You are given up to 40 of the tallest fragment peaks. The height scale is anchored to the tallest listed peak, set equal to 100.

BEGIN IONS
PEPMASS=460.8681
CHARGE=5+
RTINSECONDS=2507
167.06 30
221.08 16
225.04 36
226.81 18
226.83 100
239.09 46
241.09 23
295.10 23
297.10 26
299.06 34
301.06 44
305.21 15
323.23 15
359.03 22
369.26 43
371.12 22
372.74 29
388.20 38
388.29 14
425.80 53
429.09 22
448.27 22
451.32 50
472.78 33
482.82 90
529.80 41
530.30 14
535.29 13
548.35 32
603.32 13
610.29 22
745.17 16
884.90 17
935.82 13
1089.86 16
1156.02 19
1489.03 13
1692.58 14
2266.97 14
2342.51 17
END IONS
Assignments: [(305.21, "intact tag"), (369.26, "b1++"), (372.74, "y3++"), (425.80, "b2++"), (451.32, "y1"), (472.78, "y5++"), (482.82, "b3++"), (529.80, "y6++"), (548.35, "b4++"), (603.32, "y7++")]
First choice: (tmtpro)-K(tmtpro)LNMM(ox)NAEHRK(tmtpro) (firm)
Modifications: a TMTpro tag on the N-terminus, a TMTpro tag on K1, oxidation on M5 and a TMTpro tag on K11 | Elemental formula: C80[13C]21H173N23[15N]6O26S2 | Theoretical neutral mass: 2299.3075 Da | Precursor mass error: -1.5 ppm | Intensity explained: 35% | Backbone bonds with an ion: 8 of 10 | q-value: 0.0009 | Measured neutral mass: 2299.304 Da | Order not shown by the fragments: A7-E8, H9-R10

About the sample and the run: Peptides were generated by digestion with trypsin. Tandem mass spectra were obtained on Orbitrap Fusion Lumos.